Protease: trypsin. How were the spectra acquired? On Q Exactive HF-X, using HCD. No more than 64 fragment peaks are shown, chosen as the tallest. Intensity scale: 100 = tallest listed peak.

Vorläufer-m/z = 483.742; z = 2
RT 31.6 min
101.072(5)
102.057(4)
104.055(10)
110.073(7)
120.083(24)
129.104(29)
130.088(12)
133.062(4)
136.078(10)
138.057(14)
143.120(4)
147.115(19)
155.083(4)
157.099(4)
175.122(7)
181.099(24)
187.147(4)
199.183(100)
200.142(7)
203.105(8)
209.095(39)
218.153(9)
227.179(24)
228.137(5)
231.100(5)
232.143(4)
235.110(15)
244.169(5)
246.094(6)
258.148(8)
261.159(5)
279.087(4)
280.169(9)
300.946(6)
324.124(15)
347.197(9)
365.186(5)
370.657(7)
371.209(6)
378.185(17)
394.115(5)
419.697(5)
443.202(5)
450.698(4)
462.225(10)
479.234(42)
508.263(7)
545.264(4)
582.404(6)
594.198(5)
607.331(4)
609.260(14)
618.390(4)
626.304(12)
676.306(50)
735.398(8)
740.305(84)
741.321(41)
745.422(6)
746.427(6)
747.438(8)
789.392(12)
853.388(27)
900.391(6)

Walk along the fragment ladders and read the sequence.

Given a precursor m/z of 483.742 and a charge of 2+, the neutral mass equals 965.469 Da.

Reading the y ions from the C-terminus, with water plus a proton (19.018) as the start:
y1 147.115: +128.097 = K
y3 347.197: +200.082 = a gap that may be A + E (this step gives no order)
y4 462.225: +115.028 = D
y5 609.260: +147.035 = M(+15.99)
y6 740.305: +131.045 = M
y7 853.388: +113.083 = L/I
Interval from the last y ion to the full peptide (MH+): 113.09 = L/I

Reading, N- to C-terminus: LLMM[Oxidation]D<200.082>K (unresolved stretches are given as masses). Leu and Ile weigh the same, so both are written L.

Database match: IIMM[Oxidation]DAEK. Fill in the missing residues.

The gap of 200.082 is AE, calculated 200.080.
Peptide mass: 965.456 Da (calculated).

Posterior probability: 98%
Assigned peaks:
102.057 → imm. E
104.055 → imm. M
129.104 → y1-H2O
130.088 → y1-NH3
147.115 → y1
199.183 → a2
227.179 → b2
258.148 → y2-H2O
347.197 → y3
370.657 → y6++
394.115 → int MM[Oxidation]D
462.225 → y4
545.264 → y5-CH4SO
609.260 → y5
676.306 → y6-CH4SO
740.305 → y6
789.392 → y7-CH4SO
853.388 → y7